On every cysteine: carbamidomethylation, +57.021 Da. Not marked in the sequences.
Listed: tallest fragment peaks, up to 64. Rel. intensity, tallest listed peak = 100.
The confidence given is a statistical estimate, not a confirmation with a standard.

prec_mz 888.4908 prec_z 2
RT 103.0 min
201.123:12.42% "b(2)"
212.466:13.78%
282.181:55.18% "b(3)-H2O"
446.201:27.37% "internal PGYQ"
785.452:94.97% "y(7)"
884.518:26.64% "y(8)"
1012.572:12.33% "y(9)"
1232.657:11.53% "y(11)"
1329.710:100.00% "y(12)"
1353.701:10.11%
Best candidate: ISVFPGYQVPLAETVR
Probability: 0.90
Alternative assignments: n/a
Monoisotopic mass: 1774.9618 Da | Mass error: +3.0 ppm | Cleavages seen: 6 of 15 | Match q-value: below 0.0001 | Precursor neutral mass: 1774.967 Da

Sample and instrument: The sample material stems from Microbacterium sp. Experimental condition: strain: Viu2A. The proteins were cleaved with trypsin. Spectrometer: Q Exactive HF.